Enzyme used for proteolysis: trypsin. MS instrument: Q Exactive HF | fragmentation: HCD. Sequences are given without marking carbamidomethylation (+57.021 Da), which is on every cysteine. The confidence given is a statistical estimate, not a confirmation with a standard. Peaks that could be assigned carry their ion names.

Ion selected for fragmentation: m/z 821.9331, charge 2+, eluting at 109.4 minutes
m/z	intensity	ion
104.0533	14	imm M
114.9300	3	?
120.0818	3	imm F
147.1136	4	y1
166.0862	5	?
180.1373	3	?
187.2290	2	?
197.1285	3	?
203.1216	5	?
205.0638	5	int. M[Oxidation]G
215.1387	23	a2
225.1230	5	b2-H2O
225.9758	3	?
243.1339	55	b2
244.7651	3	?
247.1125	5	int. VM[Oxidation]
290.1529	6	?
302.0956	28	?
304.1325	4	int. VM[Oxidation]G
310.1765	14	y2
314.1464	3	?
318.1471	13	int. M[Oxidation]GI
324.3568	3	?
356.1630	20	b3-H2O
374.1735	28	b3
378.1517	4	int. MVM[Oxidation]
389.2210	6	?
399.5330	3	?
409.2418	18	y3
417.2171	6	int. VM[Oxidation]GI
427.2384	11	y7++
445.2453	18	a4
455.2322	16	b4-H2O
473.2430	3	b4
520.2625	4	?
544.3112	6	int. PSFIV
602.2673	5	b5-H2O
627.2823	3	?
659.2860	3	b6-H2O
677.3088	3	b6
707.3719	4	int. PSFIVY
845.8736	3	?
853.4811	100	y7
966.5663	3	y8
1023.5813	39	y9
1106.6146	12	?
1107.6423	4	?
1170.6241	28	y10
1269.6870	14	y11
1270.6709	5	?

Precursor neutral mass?
With 1.00728 as the proton mass, (m/z − 1.00728) × 2 = 1641.852 Da.

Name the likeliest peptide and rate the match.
{"ELMVM[Oxidation]GIPSFIVYK": "99%"}

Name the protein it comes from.
Thiol reductase thioredoxin (BSQ49_07955, A0A3Q8CDR0, Liquorilactobacillus hordei), residues 66 to 79.

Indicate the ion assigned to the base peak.
At m/z 853.4811: y7, corresponding to the last 7 residues (PSFIVYK), charge 1+.

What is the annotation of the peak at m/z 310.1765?
mz=310.1765; ion=y2; description=the last 2 residues (YK), charge 1+